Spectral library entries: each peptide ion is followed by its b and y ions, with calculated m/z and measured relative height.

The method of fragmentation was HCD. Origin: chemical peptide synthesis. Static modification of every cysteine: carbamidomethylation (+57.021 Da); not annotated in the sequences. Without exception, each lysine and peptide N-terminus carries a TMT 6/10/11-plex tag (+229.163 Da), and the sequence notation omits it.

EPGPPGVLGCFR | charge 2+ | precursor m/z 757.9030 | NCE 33
175.119(7) [y1+] / 322.187(2) [y2+] / 359.213(100) [b1+] / 453.237(3) [y8++] / 456.266(3) [b2+] / 501.763(20) [y9++] / 513.287(8) [b3+] / 530.274(1) [y10++] / 539.240(3) [y4+] / 578.800(10) [y11++]
610.340(2) [b4+] / 652.324(3) [y5+] / 764.414(3) [b6+] / 808.413(2) [y7+] / 863.482(5) [b7+] / 905.466(6) [y8+] / 976.567(3) [b8+] / 1002.519(5) [y9+] / 1033.588(1) [b9+] / 1059.540(4) [y10+]
1156.593(49) [y11+] / 1193.619(1) [b10+]

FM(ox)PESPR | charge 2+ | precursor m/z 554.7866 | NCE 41
175.119(65) [y1+] / 272.172(57) [y2+] / 293.153(4) [y5++] / 359.204(100) [y3+] / 377.239(93) [b1+] / 488.246(5) [y4+] / 524.274(39) [b2+] / 585.299(68) [y5+] / 732.334(5) [y6+] / 750.369(10) [b4+]
837.401(6) [b5+] / 934.454(2) [b6+]

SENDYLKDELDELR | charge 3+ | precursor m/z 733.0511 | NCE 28
175.119(31) [y1+] / 288.203(97) [y2+] / 417.246(59) [y3+] / 446.245(6) [b2+] / 532.273(4) [y4+] / 560.288(4) [b3+] / 623.846(7) [y8++] / 645.357(10) [y5+] / 654.864(19) [b7++] / 675.315(62) [b4+]
712.377(73) [b8++] / 761.919(100) [y10++] / 774.399(24) [y6+] / 776.898(25) [b9++] / 833.440(10) [b10++] / 838.378(6) [b5+] / 876.454(7) [y12++] / 889.426(5) [y7+] / 890.954(85) [b11++] / 940.976(4) [y13++]
955.475(80) [b12++] / 1012.017(22) [b13++]